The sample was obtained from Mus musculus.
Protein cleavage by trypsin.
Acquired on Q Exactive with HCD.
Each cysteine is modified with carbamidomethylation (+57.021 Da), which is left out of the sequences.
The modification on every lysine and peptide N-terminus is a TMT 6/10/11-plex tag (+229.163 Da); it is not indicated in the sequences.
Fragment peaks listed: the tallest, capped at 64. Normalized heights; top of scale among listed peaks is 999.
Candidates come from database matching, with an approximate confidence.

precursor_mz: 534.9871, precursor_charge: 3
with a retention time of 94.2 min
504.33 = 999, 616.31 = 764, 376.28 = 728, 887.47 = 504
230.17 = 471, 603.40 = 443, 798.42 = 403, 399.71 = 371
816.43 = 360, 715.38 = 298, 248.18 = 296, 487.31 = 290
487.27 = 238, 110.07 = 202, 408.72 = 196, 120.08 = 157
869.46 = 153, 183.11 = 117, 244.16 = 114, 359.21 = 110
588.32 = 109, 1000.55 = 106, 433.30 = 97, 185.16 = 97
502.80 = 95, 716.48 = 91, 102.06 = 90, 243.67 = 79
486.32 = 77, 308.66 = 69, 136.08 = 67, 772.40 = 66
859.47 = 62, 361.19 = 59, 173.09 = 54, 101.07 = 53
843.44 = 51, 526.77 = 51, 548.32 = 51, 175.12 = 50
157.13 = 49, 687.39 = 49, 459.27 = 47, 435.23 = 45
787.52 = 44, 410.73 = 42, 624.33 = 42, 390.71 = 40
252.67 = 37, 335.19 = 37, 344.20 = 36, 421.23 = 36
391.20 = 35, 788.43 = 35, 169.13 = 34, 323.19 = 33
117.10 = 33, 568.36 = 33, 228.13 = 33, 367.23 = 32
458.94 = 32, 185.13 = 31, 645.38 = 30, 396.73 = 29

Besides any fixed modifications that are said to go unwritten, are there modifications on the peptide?
No, none.

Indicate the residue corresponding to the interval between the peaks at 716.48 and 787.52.
Observed difference: 71.04. Matching residue: alanine (A). Residue mass: 71.04.

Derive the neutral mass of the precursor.
Taking the proton mass 1.00728 off the m/z and then multiplying by 3 gives 1601.939 Da.

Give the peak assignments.
y1 +K at 376.28, y2 +Q at 504.33, y2^2 at 252.67, y3 +V at 603.40, y4 +L at 716.48, y5 +A at 787.52, b1 +E at 359.21, b2 +Q at 487.27, b3 +E at 616.31, b4 +V at 715.38, b5 +T at 816.43, b6 +A at 887.47, b7 +L at 1000.55, y2-18 at 486.32, y2-17 at 487.31, y2-17^2 at 244.16, b5-18 at 798.42, b6-18 at 869.46, a2 at 459.27, a3 at 588.32, a4 at 687.39, a5 at 788.43, a6 at 859.47, internal AL-28 at 157.13, internal TA at 173.09, internal AL at 185.13, internal VQ at 228.13, imm(Q) at 101.07, imm(E) at 102.06, cleaved tag at 230.17

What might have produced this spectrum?
EQEVTALVQK
Match confidence: 0.99

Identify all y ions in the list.
y1, y2, y3, y4 and y5.

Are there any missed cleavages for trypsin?
Missed cleavages: none.